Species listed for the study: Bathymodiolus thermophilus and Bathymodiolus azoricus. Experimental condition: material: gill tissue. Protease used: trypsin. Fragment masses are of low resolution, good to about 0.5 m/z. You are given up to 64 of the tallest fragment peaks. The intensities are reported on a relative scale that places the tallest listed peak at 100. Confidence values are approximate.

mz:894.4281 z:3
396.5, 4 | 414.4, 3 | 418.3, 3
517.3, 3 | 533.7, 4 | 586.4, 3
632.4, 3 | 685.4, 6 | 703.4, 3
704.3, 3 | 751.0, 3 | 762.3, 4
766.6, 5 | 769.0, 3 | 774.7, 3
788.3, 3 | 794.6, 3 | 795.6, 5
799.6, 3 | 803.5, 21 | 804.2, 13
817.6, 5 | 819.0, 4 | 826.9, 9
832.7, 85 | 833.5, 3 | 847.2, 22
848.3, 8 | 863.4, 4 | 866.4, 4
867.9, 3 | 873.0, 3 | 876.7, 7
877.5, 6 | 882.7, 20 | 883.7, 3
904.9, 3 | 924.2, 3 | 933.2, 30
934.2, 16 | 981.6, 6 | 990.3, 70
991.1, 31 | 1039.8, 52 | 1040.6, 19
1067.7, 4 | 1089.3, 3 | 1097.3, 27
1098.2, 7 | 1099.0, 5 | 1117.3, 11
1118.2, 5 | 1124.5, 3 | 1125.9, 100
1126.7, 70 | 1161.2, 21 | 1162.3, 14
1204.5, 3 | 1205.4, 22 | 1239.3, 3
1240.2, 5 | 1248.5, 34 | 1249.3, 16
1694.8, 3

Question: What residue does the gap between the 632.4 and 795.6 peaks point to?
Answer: Gap of 163.2 observed, consistent with residue mass 163.1 for tyrosine (Y).

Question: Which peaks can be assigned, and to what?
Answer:
y5	632.4
y6 +Y	795.6
y7 +A	866.4
y15++	847.2
y17++ +GD	933.2
y18++ +N	990.3
y19++ +V	1039.8
y20++ +D	1097.3
y21++ +G	1125.9
y22++ +A	1161.2
y23++ +S	1204.5
y23+++	803.5
y24++ +S	1248.5
y24+++	832.7
b8	703.4
b9 +N	817.6
b7-H2O	586.4
b8-H2O	685.4

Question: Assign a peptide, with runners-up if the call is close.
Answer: {"SVSSAGDVNGDGLDDLIISAYYANHK": "99%"}

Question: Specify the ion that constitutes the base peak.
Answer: The ion y21++ gives the peak at m/z 1125.9; it corresponds to the last 21 residues (GDVNGDGLDDLIISAYYANHK), charge 2+.